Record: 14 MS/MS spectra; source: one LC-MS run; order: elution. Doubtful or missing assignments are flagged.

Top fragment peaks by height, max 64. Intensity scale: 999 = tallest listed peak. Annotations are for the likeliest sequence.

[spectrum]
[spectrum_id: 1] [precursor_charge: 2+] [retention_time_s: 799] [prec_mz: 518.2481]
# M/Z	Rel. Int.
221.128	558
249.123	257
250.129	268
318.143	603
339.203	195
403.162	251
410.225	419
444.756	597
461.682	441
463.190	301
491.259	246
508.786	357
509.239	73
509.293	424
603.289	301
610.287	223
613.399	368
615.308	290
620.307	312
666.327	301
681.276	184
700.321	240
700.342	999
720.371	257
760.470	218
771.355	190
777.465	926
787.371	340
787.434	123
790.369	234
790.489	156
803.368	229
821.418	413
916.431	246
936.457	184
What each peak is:
ion	m/z
y5+	603.289
y6+ +P	700.342
y7+ +S	787.371
b2+ +TF	249.123
y8-H2O+	916.431
b3-H2O+	318.143
a2+	221.128
prec-H2O++	509.239
Best hit: TFSPNQADR - 90%

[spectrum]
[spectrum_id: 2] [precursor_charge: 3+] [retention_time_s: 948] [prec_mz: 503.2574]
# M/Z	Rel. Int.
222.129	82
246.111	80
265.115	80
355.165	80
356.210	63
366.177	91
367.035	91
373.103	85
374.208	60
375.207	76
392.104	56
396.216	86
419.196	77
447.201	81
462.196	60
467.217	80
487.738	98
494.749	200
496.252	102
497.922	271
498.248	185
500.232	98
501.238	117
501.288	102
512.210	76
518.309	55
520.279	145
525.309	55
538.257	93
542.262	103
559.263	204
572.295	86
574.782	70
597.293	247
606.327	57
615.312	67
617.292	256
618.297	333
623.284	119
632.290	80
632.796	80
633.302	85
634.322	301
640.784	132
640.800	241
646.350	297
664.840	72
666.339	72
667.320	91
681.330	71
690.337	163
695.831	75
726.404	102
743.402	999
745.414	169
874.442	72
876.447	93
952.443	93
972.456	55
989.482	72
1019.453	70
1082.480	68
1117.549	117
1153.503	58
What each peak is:
ion	m/z
y5+	646.350
y6+ +P	743.402
y7+ +M	874.442
y8++ +N	494.749
y9+ +E	1117.549
y9++	559.263
y10++ +Y	640.800
y11++ +V	690.337
b4+	520.279
b5+ +N	634.322
b11++	681.330
y10-NH3++	632.290
b3-NH3+	374.208
b5-NH3+	617.292
b10-NH3++	615.312
a5+	606.327
y10-NH3++ 13C	632.796
y10-NH3++ 13C2	633.302
Best hit: KVYENMPERVDK - 99%

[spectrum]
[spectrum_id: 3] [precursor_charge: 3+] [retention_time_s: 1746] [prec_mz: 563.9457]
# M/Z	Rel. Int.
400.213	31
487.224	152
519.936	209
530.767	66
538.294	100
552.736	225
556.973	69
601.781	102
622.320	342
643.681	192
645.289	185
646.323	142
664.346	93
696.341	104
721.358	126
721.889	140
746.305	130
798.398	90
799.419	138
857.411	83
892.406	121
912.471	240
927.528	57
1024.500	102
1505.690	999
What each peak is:
ion	m/z
y4+	538.294
y10++	622.320
y12+ +DM(ox)	1505.690
b8+	892.406
b7-H2O+	746.305
Best hit: ALDM(ox)STEKPYYVTR - 90%

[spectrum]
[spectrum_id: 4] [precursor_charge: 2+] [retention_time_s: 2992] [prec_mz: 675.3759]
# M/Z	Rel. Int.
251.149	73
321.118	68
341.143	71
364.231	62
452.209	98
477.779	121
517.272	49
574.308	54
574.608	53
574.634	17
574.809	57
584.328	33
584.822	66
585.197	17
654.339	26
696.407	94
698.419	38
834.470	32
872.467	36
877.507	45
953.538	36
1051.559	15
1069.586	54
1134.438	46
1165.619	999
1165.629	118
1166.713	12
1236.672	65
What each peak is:
ion	m/z
y6+	696.407
y9+ +GSI	953.538
y11+ +PD	1165.619
y12+ +A	1236.672
b7+	654.339
y10-NH3+	1051.559
y11-H2O++	574.308
y11-NH3++	574.809
int(IH)	251.149
int(APDG)	341.143
int(IIH)	364.231
Best hit: IAPDGSIIHIGEK - 90%

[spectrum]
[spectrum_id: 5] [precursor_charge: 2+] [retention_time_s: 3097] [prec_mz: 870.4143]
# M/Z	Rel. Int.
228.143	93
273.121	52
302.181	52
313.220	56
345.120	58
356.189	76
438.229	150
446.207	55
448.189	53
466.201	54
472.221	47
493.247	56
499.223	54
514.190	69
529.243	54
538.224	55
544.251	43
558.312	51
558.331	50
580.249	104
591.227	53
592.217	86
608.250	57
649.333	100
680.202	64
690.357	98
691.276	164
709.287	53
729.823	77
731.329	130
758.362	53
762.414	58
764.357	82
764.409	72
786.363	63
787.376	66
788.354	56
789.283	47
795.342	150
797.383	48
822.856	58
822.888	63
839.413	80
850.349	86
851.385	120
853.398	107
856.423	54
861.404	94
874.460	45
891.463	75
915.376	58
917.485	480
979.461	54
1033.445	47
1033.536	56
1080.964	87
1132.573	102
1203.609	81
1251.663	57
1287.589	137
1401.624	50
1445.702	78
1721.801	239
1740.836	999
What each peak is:
ion	m/z
y5+	558.331
y8+ +PDF	917.485
y10+ +TN	1132.573
y11+ +A	1203.609
y14+ +NGA	1445.702
b6+	608.250
b7+ +T	709.287
y15-NH3++	788.354
b6-CH4SO+	544.251
b6-NH3+	591.227
b7-H2O+	691.276
a6+	580.249
prec-H2O++	861.404
Best hit: FM(ox)NGAATNPDFNVVAR - 90%

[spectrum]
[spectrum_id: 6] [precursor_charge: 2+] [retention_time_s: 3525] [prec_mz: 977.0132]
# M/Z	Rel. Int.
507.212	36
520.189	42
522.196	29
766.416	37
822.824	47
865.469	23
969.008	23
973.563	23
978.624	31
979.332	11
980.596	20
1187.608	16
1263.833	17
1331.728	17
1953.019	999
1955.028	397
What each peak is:
ion	m/z
y7+	766.416
y8+ +V	865.469
b5+	520.189
b11+	1187.608
prec+	1953.019
Best hit: STSEDLKEVVVIGYGTQK - 60% or something else - 40%

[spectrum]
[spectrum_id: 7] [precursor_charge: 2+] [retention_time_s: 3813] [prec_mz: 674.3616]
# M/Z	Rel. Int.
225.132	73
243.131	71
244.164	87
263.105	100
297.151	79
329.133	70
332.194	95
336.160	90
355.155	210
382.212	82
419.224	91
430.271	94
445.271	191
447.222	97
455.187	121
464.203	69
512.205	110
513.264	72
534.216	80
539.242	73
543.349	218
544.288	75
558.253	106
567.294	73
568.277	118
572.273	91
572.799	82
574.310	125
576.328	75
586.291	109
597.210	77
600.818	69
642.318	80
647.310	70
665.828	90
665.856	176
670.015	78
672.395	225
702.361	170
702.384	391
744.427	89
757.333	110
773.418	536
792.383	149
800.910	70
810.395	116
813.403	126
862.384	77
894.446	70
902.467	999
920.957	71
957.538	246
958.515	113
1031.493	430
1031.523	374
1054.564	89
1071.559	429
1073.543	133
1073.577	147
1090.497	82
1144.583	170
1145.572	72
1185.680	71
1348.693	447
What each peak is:
ion	m/z
y2+ +PK	244.164
y4+ +SV	430.271
y5+ +I	543.349
y6+ +E	672.395
y9+ +GDL	957.538
y10+ +N	1071.559
prec-NH3++	665.856
Best hit: YLNGDLEISVPK - 99%
Likely interfering peptide: GFLEEAQEIANK, 2+, precursor 674.84. Ions: y3+ 332.194, b4+ 447.222, y6+ 702.384, y7+ 773.418, y10+ 1144.583

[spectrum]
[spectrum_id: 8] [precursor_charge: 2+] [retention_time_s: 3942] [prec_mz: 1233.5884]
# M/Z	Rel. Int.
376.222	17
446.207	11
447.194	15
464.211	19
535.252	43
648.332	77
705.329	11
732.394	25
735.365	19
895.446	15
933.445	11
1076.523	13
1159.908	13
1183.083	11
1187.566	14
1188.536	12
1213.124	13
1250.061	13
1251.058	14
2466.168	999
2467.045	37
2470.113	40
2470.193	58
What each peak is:
ion	m/z
y3+ +TQK	376.222
y6+ +NLE	732.394
y7+ +Y	895.446
y9+ +YE	1187.566
b5+	464.211
b6+ +A	535.252
b7+ +I	648.332
b8+ +S	735.365
b5-H2O+	446.207
b10-NH3+	933.445
prec+	2466.168
Best hit: AGTAYAISTNTDIYEYNLETQK - 90%

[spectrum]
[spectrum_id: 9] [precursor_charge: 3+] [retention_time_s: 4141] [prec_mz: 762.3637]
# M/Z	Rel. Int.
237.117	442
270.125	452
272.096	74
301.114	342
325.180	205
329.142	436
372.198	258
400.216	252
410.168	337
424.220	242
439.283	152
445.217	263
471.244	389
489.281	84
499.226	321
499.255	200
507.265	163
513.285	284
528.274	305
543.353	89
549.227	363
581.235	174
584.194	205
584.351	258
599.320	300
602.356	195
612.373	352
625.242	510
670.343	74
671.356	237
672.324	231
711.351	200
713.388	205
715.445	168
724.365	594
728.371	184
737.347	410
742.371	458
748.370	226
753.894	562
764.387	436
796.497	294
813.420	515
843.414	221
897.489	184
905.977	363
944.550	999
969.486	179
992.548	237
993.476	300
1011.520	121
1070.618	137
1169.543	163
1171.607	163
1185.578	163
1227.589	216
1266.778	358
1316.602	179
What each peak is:
ion	m/z
y5+	599.320
y11+	1316.602
b8+	742.371
b9+ +A	813.420
b11+ +GV	969.486
y3-NH3+	424.220
b8-H2O+	724.365
Best hit: TQAEAAVAAGVMQTNDQSAFFK - 60% or something else - 40%

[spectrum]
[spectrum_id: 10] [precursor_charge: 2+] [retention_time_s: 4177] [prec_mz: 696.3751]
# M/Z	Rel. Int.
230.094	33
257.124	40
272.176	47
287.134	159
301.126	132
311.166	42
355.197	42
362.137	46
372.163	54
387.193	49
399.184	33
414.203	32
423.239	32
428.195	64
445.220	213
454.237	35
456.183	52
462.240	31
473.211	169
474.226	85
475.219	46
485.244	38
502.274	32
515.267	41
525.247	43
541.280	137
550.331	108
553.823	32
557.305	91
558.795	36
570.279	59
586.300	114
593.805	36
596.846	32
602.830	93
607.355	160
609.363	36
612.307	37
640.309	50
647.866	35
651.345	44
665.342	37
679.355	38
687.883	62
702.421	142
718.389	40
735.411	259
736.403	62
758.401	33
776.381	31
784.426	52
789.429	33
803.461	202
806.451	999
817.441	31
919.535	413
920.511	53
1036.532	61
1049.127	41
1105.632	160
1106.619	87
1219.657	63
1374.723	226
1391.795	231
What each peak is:
ion	m/z
y4+	550.331
y5+ +G	607.355
y6+ +Q	735.411
y7+ +A	806.451
y8+ +L	919.535
y10+ +NW	1219.657
b3+ +TAN	287.134
b4+ +W	473.211
b5+ +L	586.300
y6-NH3+	718.389
y7-NH3+	789.429
b4-NH3+	456.183
b6-NH3+	640.309
a4+	445.220
int(AQG)	257.124
int(NW)	301.126
int(ANW)	372.163
Best hit: TANWLAQGYVLR - 99%

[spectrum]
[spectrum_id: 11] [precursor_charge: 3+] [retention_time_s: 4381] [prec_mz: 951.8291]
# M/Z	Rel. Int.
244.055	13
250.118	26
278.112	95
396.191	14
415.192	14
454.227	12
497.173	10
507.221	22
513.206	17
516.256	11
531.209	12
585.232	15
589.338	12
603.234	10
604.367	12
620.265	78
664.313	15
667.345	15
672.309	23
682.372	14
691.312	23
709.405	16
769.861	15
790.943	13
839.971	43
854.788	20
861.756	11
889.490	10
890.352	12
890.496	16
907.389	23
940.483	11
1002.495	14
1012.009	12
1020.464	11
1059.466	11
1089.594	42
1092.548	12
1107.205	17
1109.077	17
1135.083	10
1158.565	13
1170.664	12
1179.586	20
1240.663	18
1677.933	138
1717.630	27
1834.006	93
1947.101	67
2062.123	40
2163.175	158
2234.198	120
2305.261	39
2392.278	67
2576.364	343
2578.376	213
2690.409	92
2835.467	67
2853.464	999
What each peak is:
ion	m/z
y10+	1089.594
y13++ +VTK	709.405
y14++ +Y	790.943
y15+ +P	1677.933
y17+ +GV	1834.006
y18+ +L	1947.101
y19+ +D	2062.123
y20+ +T	2163.175
y21+ +A	2234.198
y22+ +A	2305.261
y23+ +S	2392.278
y25+ +PS	2576.364
y26+ +N	2690.409
b2+ +YN	278.112
b6+	620.265
b7+ +A	691.312
b9+ +TD	907.389
b10+ +L	1020.464
y21-NH3++	1109.077
b6-NH3+	603.234
b9-NH3+	890.352
b11-H2O+	1059.466
b12-H2O+	1158.565
a2+	250.118
prec+	2853.464
int(PYVTK)	589.338
Best hit: YNPSSAATDLGVPYVTKPEGALLAQYK - 99%

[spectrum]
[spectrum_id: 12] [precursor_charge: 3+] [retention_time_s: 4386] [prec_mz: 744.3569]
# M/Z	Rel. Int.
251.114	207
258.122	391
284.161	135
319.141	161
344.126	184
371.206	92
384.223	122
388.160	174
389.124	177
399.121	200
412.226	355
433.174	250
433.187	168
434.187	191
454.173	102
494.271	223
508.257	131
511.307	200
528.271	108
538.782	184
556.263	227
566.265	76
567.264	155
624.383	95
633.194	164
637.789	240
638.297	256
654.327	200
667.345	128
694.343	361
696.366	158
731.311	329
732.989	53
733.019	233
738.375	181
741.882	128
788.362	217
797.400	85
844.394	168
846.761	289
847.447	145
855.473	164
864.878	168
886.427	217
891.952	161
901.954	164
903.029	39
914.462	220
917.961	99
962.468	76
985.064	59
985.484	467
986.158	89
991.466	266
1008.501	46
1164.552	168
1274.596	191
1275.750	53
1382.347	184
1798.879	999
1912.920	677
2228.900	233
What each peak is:
ion	m/z
y4+	511.307
y5+ +L	624.383
y11+	1274.596
y11++	637.789
y12++ +I	694.343
y16+	1798.879
y17+ +N	1912.920
y18++ +G	985.484
b3+ +NFG	319.141
b4+ +N	433.187
b7+ +PSN	731.311
b8+ +I	844.394
y4-NH3+	494.271
y13-H2O++	741.882
Best hit: NFGNPSNIIGTDDMMLNLHK - 90%

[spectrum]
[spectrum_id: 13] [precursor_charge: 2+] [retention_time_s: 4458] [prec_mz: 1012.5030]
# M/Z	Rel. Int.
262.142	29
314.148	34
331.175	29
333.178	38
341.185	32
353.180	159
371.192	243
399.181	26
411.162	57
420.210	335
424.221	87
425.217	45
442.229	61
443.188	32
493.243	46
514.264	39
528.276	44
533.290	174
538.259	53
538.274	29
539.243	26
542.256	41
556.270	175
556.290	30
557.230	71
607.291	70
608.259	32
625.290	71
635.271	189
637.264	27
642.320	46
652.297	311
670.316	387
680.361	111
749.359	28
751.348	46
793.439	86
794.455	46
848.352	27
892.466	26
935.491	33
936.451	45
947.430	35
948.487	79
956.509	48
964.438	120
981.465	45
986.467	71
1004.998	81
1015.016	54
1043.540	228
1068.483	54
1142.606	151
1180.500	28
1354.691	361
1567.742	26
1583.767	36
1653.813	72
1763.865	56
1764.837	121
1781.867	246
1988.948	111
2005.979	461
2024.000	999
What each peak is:
ion	m/z
y2+ +DK	262.142
y3+ +A	333.178
y4+ +S	420.210
y5+ +L	533.290
y6+ +F	680.361
y7+ +L	793.439
y8+ +Y	956.509
y9+ +S	1043.540
y10+ +V	1142.606
y12+ +PD	1354.691
y15+ +ANN	1653.813
y16+ +Q	1781.867
b3+ +ELQ	371.192
b4+ +A	442.229
b5+ +N	556.270
b6+ +N	670.316
b9+ +PDV	981.465
b10+ +S	1068.483
y16-H2O+	1763.865
y16-NH3+	1764.837
b3-H2O+	353.180
b4-H2O+	424.221
b5-H2O+	538.259
b5-NH3+	539.243
b6-H2O+	652.297
b7-H2O+	749.359
b9-NH3+	964.438
a5+	528.276
a6+	642.320
prec+	2024.000
int(QAN)	314.148
Best hit: ELQANNPDVSYLFLSADK - 99%

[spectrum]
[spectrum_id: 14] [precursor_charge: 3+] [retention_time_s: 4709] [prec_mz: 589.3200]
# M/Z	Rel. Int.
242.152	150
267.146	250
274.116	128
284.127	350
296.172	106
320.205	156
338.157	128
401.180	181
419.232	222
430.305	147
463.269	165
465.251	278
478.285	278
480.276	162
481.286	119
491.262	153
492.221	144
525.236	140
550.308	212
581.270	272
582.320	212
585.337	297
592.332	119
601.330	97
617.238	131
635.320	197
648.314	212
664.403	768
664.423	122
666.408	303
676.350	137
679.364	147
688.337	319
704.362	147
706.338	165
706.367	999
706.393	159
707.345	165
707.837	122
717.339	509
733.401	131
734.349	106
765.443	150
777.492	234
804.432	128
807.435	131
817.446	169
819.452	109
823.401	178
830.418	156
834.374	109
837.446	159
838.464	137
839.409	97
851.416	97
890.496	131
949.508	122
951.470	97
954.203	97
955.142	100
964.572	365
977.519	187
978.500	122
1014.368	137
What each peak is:
ion	m/z
y4+	478.285
y5+ +N	592.332
y6+ +N	706.367
y7+ +L	819.452
y8+ +A	890.496
y9+ +S	977.519
b2+ +IQ	242.152
b5+ +PVF	585.337
Best hit: IQPVFFGSALNNFGVR - 90%

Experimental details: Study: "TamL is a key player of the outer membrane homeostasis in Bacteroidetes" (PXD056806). Sample from Flavobacterium johnsoniae. The proteins underwent trypsin digestion. Data acquired on timsTOF Pro.